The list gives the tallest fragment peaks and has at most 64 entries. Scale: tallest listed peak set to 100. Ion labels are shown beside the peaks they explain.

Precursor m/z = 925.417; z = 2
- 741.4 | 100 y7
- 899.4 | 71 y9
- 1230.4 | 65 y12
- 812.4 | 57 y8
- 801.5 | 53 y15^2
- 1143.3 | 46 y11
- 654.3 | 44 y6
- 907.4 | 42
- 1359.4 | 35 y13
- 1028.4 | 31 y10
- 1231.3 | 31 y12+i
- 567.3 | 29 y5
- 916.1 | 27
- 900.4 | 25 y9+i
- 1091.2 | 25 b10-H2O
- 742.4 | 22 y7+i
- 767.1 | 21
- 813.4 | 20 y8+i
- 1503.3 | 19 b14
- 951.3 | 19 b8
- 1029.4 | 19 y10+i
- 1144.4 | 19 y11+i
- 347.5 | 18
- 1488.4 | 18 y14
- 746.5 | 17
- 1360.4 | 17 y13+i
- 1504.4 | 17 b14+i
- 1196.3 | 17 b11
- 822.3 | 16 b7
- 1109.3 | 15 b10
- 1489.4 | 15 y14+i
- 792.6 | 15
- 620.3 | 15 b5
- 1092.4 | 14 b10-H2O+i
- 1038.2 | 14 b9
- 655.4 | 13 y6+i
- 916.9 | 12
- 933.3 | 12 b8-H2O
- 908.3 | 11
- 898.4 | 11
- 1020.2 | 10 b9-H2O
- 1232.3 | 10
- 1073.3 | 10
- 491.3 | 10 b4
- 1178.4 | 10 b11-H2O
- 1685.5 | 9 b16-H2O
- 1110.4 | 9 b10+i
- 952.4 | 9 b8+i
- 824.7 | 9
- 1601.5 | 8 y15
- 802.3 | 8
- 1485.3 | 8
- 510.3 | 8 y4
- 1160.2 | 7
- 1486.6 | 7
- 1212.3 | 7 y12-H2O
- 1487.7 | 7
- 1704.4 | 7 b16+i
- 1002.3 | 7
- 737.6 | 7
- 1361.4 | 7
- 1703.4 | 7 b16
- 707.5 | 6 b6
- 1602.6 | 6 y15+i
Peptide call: TFLEESDESASSGYSIK (very strong, 99%)
Monoisotopic mass: 1848.8265 Da
Explained intensity: 80%
Bond coverage: 14 of 16
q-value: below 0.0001
Protein match: Lamin (BEMITA_LOCUS12440, A0A9P0F6I9)
Residues: 431-447
Order taken from the database: T1-F2, S15-I16

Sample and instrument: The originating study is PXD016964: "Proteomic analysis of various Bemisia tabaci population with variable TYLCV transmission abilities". The sample derives from Bemisia tabaci. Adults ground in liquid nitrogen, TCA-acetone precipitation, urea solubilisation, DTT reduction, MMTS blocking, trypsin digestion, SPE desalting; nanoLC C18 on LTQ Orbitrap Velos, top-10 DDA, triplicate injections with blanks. Sample details: material: whole adult insects; medium: cotton seedlings. Cleaved with trypsin. Analysis was carried out on LTQ Orbitrap Velos. The fragment scans are low resolution (about ±0.5 m/z).